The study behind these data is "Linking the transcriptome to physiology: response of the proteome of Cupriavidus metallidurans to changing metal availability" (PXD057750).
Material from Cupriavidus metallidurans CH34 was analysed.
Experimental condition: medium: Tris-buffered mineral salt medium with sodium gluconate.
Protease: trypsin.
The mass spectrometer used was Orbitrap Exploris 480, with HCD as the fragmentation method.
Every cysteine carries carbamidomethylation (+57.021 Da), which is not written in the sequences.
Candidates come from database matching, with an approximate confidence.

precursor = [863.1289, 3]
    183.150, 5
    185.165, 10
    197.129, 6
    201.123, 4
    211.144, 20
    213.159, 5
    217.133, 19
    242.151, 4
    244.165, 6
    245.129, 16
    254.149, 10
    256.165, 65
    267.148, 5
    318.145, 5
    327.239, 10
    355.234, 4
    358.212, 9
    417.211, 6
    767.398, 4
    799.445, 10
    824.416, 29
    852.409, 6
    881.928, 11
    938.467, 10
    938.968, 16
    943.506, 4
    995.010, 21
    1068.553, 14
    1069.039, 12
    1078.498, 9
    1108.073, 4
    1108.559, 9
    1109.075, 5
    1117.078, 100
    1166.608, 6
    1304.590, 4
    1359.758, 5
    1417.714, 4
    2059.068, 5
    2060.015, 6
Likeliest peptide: AALVPFLLDNVISRPEWFQTDR (good)
Modifications: none
Molecular formula: C120H183N31O33
Backbone bonds with an ion: 10 of 21
Protein's organism: Cupriavidus metallidurans
Precursor neutral mass: 2586.365 Da
Stretches of unproven order: A1-L3, V11-R14, P15-E16, W17-R22
Peak assignments: 852.41 (y6) | 1078.50 (y8) | 767.40 (y12 2+) | 824.42 (y13 2+) | 881.93 (y14 2+) | 938.47 (y15 2+) | 995.01 (y16 2+) | 1068.55 (y17 2+) | 1117.08 (y18 2+) | 1166.61 (y19 2+) | 256.17 (b3) | 355.23 (b4) | 1304.59 (y10-NH3) | 1108.07 (y18-H2O 2+) | 1108.56 (y18-NH3 2+) | 327.24 (a4) | 185.17 (internal LV-CO) | 197.13 (internal VP) | 201.12 (internal IS) | 213.16 (internal LV) | 217.13 (internal PF-CO) | 245.13 (internal PF) | 358.21 (internal PFL) | 938.97 (y15 2+ isotope)